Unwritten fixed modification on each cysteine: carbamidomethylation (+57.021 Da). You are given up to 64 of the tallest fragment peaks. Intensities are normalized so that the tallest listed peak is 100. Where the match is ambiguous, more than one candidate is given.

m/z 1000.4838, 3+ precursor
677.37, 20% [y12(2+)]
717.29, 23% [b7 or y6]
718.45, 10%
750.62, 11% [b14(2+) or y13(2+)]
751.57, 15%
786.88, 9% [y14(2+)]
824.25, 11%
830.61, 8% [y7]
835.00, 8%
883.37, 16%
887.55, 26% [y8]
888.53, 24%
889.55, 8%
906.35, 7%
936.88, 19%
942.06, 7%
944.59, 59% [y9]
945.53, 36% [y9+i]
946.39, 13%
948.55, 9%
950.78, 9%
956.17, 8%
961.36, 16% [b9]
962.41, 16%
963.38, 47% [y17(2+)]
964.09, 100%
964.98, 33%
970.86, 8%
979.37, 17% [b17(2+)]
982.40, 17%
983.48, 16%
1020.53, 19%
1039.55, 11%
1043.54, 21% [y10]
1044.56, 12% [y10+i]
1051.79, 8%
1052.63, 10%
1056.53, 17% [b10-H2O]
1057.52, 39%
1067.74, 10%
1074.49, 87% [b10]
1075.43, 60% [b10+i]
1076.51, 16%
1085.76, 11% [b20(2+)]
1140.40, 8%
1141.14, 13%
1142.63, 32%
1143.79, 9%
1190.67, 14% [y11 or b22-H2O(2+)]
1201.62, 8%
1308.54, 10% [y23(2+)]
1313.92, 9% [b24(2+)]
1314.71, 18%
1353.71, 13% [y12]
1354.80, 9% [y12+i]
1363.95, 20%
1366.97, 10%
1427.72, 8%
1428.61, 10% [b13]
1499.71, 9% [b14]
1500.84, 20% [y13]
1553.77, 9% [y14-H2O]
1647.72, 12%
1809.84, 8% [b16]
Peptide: GVLDGQFDELPEQAFYM[+15.9949]VGGIDEVVQK, highly likely, 90%
Modifications: oxidation on M17; Formula: C134H203N31O45S; Precursor error: +0.9 ppm; Explained intensity: 49%; Cleavages seen: 12 of 26; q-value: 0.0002; Source protein: ATP synthase subunit beta (KP509_13G079900, A0A8T2TKC4); Order not shown by the fragments: G1-D4, G5-E9, P11-Q13, I21-V24, V25-K27

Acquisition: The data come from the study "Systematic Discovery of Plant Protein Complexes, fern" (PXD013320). The sample was taken from Ceratopteris richardii. Sample conditions: run type: fraction series; material: frond extract; extract: native extract, size exclusion chromatography. Digested with trypsin. Run on Orbitrap Fusion. Fragment tolerance: 0.5 m/z.